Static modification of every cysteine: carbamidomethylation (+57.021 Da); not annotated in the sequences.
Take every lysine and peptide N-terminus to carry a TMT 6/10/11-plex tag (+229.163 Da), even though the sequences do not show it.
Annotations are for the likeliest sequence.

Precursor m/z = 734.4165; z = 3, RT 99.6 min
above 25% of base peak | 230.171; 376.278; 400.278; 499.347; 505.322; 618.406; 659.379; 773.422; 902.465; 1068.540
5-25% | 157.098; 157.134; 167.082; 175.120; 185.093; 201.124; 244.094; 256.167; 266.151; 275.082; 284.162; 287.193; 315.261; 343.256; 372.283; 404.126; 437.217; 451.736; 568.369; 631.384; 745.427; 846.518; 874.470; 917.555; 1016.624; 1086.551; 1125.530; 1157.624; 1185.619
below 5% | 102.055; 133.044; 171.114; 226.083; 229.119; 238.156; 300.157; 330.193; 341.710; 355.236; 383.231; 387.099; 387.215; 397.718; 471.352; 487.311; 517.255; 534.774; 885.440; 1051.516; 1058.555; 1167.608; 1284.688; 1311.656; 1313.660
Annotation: [(102.055, "imm(E)"), (133.044, "imm(C(cam))"), (157.098, "int. PS-CO"), (167.082, "int. PS-H2O"), (171.114, "int. VA"), (185.093, "int. PS"), (201.124, "int. ID-CO"), (226.083, "int. NE-H2O"), (229.119, "int. ID"), (230.171, "intact tag"), (244.094, "int. NE"), (266.151, "int. PSV-H2O"), (275.082, "int. CN"), (284.162, "int. PSV"), (287.193, "b1+"), (300.157, "int. AID"), (372.283, "a2+"), (376.278, "y1+"), (383.231, "int. PSVV"), (400.278, "b2+"), (404.126, "int. CNE"), (471.352, "a3+"), (487.311, "y2-H2O+"), (499.347, "b3+"), (505.322, "y2+"), (618.406, "y3+"), (631.384, "a4+"), (659.379, "b4+"), (745.427, "a5+"), (773.422, "b5+"), (846.518, "y5+"), (874.470, "a6+"), (885.440, "b6-NH3+"), (902.465, "b6+"), (917.555, "y6+"), (1016.624, "y7+"), (1058.555, "a8+"), (1068.540, "b8-H2O+"), (1086.551, "b8+"), (1157.624, "a9+"), (1167.608, "b9-H2O+"), (1185.619, "b9+"), (1284.688, "b10+")]
ID: GIVCNEPSVVAIDIEK (secure)
Calculated mass: 2200.2179 Da
Taxon: Desulfitobacterium hafniense
Neutral mass: 2200.228 Da

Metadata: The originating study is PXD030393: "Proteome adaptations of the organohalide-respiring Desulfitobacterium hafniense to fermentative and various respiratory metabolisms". Species sampled: Desulfitobacterium hafniense DCB-2. Sample conditions: strain: DCB-2; material: cells; extract: OFF-Gel peptide fraction; fraction: 01. The protease here was trypsin. Instrument: Orbitrap Fusion Lumos (fragmentation by HCD).